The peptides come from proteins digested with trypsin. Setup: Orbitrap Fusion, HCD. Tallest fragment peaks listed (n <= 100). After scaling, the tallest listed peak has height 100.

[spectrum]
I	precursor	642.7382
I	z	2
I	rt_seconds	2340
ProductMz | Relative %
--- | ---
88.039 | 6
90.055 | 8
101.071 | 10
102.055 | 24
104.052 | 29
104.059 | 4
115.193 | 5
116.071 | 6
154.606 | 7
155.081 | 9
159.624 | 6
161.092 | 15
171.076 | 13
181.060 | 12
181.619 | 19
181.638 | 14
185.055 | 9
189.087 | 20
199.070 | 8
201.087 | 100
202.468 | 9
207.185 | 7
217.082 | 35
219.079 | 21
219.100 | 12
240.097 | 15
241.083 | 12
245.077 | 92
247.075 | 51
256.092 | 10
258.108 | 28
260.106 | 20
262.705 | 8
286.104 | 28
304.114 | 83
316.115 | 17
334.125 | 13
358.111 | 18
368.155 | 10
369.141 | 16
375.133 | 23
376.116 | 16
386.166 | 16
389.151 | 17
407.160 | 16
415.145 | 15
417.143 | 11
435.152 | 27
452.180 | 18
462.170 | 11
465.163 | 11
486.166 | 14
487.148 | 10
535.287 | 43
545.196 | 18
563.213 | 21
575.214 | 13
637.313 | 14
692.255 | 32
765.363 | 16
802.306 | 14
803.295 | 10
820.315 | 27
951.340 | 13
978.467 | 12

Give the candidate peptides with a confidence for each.
1) TSDMQEQMDEA (prob. 0.99)

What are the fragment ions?
88.04 Imm-D | 90.06 y1 | 101.07 Imm-Q | 102.06 Imm-E | 104.05 Imm-M | 161.09 a2 | 171.08 b2-18 | 189.09 b2 | 201.09 y2-18 | 217.08 internal DE-28 | 219.08 internal DM-28 | 219.10 y2 | 240.10 internal QE-18 | 245.08 internal DE | 247.08 internal DM | 258.11 internal QE | 260.11 internal MQ | 286.10 b3-18 | 304.11 b3 | 316.12 y3-18 | 334.13 y3 | 368.16 internal QEQ-18 | 375.13 internal DMQ | 376.12 internal MDE | 386.17 internal QEQ | 389.15 internal MQE | 407.16 a4 | 417.14 b4-18 | 435.15 b4 | 465.16 y4 | 545.20 b5-18 | 563.21 b5 | 575.21 y5-18 | 692.26 b6 | 802.31 b7-18 | 803.30 b7-17 | 820.32 b7

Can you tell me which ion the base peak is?
The signal at m/z 201.087 corresponds to y2-18, namely the last 2 residues (EA), charge 1+ after loss of water.

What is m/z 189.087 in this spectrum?
The peak at m/z 189.087 is b2: the first 2 residues (TS), charge 1+.

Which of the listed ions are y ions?
y1, y2, y3 and y4.

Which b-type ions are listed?
b2, b3, b4, b5, b6 and b7.